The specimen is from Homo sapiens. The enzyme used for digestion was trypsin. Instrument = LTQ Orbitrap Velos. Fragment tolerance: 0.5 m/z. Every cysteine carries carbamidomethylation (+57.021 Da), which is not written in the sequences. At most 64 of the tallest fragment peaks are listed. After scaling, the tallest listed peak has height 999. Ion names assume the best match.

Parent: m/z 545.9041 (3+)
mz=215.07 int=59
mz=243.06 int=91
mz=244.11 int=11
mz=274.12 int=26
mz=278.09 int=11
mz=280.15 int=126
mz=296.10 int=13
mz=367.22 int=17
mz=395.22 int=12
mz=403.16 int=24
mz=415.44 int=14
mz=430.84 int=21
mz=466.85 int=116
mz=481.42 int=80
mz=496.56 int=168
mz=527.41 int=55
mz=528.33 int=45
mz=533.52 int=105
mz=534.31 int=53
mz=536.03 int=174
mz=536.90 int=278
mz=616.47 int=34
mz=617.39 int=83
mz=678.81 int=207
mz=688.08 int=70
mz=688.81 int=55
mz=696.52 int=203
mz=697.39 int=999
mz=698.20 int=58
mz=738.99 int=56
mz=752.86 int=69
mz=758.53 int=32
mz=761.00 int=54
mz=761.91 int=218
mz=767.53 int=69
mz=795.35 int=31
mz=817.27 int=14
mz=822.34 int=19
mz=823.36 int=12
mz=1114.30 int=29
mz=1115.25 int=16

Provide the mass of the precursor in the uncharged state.
1634.690 Da. Working: subtract the proton mass 1.00728 from the m/z, then multiply by 3.

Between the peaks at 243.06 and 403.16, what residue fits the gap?
Subtraction gives 160.10, which matches the residue mass of cysteine (C) with carbamidomethylation (160.03).

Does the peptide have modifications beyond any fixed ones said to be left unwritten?
Yes, record a SILAC label on K6 and a heavy SILAC label on R14.

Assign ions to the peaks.
y2 at 280.15 | y3 at 395.22 | y11++ at 617.39 | y12++ at 697.39 | y13++ at 761.91 | b2 at 243.06 | b3 at 403.16 | b7 at 822.34 | b12++ at 678.81 | y13-H2O++ at 752.86 | a2 at 215.07 | b7 iso1 at 823.36

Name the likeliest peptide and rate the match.
IECDDK[Label:2H(4)]GDGSCDVR[Label:13C(6)]
Match confidence: firm, 99%

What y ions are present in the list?
y2, y3, y11, y12 and y13.

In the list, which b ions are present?
b2, b3, b7 and b12.

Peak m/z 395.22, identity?
m/z 395.22 represents y3, namely the last 3 residues (DVR), charge 1+.

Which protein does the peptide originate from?
Filamin-A (FLNA, P21333), residues 621 to 634 (other genes whose proteins hold it: 1).